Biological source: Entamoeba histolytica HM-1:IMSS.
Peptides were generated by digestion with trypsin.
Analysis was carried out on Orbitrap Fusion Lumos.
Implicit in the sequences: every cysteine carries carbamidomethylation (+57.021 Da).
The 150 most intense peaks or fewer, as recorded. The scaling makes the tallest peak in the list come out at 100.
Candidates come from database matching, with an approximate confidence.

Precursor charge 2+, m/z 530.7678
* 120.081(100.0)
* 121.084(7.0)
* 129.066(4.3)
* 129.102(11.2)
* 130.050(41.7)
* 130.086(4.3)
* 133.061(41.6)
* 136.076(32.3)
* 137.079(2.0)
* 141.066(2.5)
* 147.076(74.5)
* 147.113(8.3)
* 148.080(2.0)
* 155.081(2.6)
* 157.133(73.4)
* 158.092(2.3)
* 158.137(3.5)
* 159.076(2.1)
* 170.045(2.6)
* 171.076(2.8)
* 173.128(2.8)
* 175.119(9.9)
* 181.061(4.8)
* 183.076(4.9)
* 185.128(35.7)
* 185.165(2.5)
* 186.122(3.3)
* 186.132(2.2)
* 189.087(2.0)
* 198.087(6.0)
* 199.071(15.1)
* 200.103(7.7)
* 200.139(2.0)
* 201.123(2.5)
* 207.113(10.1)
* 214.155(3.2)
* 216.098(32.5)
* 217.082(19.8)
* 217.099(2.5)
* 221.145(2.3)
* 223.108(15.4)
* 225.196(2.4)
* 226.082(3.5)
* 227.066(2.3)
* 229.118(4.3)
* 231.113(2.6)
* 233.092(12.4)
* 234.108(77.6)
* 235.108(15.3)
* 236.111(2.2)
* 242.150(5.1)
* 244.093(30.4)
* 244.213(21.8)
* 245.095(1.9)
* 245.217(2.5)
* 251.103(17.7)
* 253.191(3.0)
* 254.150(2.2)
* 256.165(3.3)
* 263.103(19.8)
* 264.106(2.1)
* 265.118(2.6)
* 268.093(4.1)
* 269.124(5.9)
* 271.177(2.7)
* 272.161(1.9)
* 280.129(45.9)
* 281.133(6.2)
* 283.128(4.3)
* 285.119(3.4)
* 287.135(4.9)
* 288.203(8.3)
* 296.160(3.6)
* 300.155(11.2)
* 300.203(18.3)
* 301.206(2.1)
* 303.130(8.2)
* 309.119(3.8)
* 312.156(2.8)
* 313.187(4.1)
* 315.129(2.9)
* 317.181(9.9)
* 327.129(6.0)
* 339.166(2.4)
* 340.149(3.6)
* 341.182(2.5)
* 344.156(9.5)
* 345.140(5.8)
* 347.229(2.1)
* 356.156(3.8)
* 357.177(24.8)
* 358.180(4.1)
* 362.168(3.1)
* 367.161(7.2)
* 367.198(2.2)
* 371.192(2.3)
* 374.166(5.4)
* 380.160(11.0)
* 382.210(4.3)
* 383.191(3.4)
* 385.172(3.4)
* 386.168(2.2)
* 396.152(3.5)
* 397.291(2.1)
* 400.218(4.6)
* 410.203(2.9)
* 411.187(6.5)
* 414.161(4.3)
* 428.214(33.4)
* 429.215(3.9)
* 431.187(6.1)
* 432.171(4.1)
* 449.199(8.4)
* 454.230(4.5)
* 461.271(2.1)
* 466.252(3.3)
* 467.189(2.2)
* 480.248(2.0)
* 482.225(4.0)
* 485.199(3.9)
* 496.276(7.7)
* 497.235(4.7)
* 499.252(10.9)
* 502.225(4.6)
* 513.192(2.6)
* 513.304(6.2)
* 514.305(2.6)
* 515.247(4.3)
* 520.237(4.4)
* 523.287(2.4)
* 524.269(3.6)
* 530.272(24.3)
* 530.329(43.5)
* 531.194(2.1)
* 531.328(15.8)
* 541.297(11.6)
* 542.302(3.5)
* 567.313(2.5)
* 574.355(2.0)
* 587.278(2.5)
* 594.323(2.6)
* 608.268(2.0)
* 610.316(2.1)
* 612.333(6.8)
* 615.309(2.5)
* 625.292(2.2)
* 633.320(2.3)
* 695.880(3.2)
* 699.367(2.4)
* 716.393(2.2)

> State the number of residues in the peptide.
10 residues in total.

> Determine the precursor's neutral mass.
Neutral mass: 1059.521 Da; formula: (m/z − 1.00728) × 2.

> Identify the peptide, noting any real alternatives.
AIDQLASQSQ - secure, 99%

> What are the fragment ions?
234.108 y2, 147.076 y1, 157.133 a2, 130.050 y1-NH3, 185.128 b2, 428.214 b4, 216.098 y2-H2O, 244.093 int. DQ, 357.177 int. IDQ, 217.082 y2-NH3, 541.297 b5, 300.155 b3, 344.156 y3-H2O, 449.199 y4, 303.130 int. SQS, 612.333 b6, 411.187 b4-NH3, 513.304 a5, 431.187 y4-H2O, 269.124 int. ASQ-H2O, 345.140 y3-NH3, 374.166 int. ASQS, 242.150 int. QL, 287.135 int. ASQ, 502.225 y5-H2O, 400.218 a4, 520.237 y5, 129.066 y1-H2O, 229.118 int. ID, 358.180 int. IDQ+i, 432.171 y4-NH3, 313.187 int. QLA, 429.215 b4+i, 524.269 b5-NH3, 542.302 b5+i, 158.137 a2+i, 285.119 int. SQS-H2O, 214.155 int. QL-CO, 362.168 y3, 410.203 b4-H2O, 514.305 a5+i, 594.323 b6-H2O, 141.066 int. AS-H2O, 201.123 int. ID-CO, 217.099 y2-H2O+i, 615.309 y6-H2O, 699.367 b7, 523.287 b5-H2O, 633.320 y6, 186.132 b2+i, 159.076 int. AS, 148.080 y1+i, 272.161 a3, 245.095 int. DQ+i

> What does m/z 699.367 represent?
You are looking at b7 at m/z 699.367, which corresponds to the first 7 residues (AIDQLAS), charge 1+.